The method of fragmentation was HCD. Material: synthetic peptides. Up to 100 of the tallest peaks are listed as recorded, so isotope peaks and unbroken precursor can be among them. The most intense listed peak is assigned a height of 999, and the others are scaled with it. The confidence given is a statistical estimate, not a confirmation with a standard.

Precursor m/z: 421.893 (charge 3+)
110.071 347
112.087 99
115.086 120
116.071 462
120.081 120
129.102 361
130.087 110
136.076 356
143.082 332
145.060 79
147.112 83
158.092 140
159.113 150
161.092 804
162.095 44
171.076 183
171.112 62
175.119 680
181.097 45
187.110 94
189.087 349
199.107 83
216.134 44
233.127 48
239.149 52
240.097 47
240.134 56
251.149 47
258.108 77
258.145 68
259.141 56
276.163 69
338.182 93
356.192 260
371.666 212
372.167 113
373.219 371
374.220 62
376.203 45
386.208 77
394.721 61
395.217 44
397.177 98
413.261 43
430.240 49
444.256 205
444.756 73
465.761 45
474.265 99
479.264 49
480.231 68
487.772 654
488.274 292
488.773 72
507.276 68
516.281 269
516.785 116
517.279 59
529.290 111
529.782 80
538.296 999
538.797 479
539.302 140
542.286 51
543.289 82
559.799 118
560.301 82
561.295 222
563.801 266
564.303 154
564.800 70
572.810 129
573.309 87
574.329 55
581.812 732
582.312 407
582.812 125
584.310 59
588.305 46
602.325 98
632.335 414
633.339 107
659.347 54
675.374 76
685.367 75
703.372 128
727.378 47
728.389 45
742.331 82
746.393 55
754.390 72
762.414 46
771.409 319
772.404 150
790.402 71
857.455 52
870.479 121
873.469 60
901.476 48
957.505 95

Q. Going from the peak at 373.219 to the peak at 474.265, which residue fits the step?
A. A gap of 101.046 fits threonine (T), residue mass 101.048.

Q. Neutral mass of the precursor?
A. Neutral mass: 1262.657 Da; formula: (m/z − 1.00728) × 3.

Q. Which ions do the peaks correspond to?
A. 175.12 y1 +R, 276.16 y2 +T, 373.22 y3 +P, 474.27 y4 +T, 561.30 y5 +S, 394.72 y7^2+ +RA, 444.26 y8^2+ +V, 487.77 y9^2+ +S, 538.30 y10^2+ +T, 581.81 y11^2+ +S, 189.09 b2 +TS, 632.34 b6, 703.37 b7 +A, 790.40 b8 +S, 158.09 y1-NH3, 259.14 y2-NH3, 356.19 y3-NH3, 543.29 y5-H2O, 771.41 y7-NH3, 386.21 y7-NH3^2+, 870.48 y8-NH3, 957.51 y9-NH3, 529.29 y10-H2O^2+, 529.78 y10-NH3^2+, 572.81 y11-H2O^2+, 171.08 b2-H2O, 685.37 b7-H2O, 161.09 a2, 675.37 a7, 762.41 a8, 171.11 internal TP-CO, 181.10 internal TP-H2O, 199.11 internal TP, 112.09 immonium R-NH3, 162.10 a2 isotope, 374.22 y3 isotope, 444.76 y8^2+ isotope, 488.27 y9^2+ isotope, 488.77 y9^2+ 2nd isotope, 538.80 y10^2+ isotope, 539.30 y10^2+ 2nd isotope, 573.31 y11-H2O^2+ isotope, 582.31 y11^2+ isotope, 582.81 y11^2+ 2nd isotope, 633.34 b6 isotope

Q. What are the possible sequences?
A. TSTSVRASTPTR (0.99)

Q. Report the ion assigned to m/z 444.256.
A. The peak at m/z 444.256 belongs to y8^2+, i.e. the last 8 residues (VRASTPTR), charge 2+.

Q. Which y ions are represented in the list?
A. y1, y2, y3, y4, y5, y7, y8, y9, y10 and y11.

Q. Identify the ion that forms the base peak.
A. The signal at m/z 538.296 is annotated y10^2+: the last 10 residues (TSVRASTPTR), charge 2+.

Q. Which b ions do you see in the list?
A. b2, b6, b7 and b8.